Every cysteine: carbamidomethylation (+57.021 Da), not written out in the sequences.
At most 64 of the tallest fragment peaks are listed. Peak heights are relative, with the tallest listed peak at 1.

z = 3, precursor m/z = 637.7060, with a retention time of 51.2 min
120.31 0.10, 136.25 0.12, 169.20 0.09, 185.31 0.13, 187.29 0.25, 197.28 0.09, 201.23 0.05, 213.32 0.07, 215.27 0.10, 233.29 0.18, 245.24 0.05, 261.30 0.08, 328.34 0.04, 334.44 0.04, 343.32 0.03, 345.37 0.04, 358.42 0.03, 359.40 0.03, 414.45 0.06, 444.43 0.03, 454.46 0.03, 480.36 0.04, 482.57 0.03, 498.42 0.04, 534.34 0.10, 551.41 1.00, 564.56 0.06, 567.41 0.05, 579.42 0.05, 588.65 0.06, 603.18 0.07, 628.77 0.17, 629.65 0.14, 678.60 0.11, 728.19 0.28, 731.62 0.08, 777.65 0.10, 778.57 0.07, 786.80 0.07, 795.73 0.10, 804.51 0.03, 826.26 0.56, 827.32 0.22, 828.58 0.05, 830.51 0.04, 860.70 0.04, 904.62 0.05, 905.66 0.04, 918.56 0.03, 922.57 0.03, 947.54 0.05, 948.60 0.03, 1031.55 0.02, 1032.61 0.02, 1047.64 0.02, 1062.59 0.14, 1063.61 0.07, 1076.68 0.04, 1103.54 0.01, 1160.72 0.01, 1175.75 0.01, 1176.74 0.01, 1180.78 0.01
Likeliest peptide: FLPVVVEASKDRVPNIK
Estimated confidence: 0.98
Monoisotopic mass: 1910.0989 Da | Error: -1.4 ppm | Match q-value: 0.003 | Protein's organism: Arabidopsis thaliana | Neutral mass: 1910.096 Da | Order not fixed by the main ion series: F1-L2, A8-K17
Explained peaks: 551.41 b15 3+ or y15 3+, 826.26 y15 2+, 728.19 y13 2+, 233.29 a2, 628.77 y11 2+, 678.60 y12 2+, 777.65 y14 2+, 261.30 b2, 564.56 y10 2+

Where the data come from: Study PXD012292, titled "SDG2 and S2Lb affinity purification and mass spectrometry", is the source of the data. Material from Arabidopsis thaliana was analysed. Sample conditions: material: seedlings; time: 10 days old. Protease used: trypsin. Run on Orbitrap Fusion. Fragment masses are of low resolution, good to about 0.5 m/z.